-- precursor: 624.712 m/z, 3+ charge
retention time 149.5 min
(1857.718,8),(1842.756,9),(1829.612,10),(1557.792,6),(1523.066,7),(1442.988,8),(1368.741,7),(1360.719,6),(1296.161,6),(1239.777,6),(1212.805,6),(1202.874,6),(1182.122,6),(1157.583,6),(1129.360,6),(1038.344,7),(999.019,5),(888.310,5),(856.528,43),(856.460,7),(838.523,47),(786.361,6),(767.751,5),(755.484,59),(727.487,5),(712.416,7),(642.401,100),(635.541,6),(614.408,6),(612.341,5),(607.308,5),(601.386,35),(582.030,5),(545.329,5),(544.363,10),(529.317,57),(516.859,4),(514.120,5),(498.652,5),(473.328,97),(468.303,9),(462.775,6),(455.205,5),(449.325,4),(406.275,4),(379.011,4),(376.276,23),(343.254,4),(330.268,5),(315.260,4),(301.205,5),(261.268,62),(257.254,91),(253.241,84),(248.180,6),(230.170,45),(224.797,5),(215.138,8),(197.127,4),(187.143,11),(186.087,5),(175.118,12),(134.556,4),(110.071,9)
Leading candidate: [TMT6plex]-AVELLTLSSQGAPK[TMT6plex] [99%]
Modified residues: a TMT 6/10/11-plex tag on the N-terminus and a TMT 6/10/11-plex tag on K14
Theoretical neutral mass: 1871.1134 Da
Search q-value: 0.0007
Organism: Mytilus galloprovincialis
Neutral mass: 1871.114 Da
Order taken from the database: V2-E3, L7-Q10
Peak identities:
376.276 y1 +K[TMT6plex]
473.328 y2 +P
544.363 y3 +A
601.386 y4 +G
301.205 b1 +[TMT6plex]-A
529.317 b3 +VE
642.401 b4 +L
755.484 b5 +L
856.528 b6 +T
712.416 y5-NH3
838.523 b6-H2O
614.408 a4
727.487 a5
186.087 internal QG
187.143 internal LT-CO
197.127 internal LT-H2O
215.138 internal LT
230.170 whole tag

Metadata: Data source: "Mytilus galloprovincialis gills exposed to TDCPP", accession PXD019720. The sample analysed here came from Mytilus galloprovincialis. Sample conditions: run type: fraction series; material: gills; mixed conditions: control, solvent control (acetone) and TDCPP 10 µg/L at 7 and 28 days; extract: high pH reversed-phase peptide fraction; fraction: fraction 7. Proteolysis was carried out with trypsin. Spectra were acquired on LTQ Orbitrap Elite.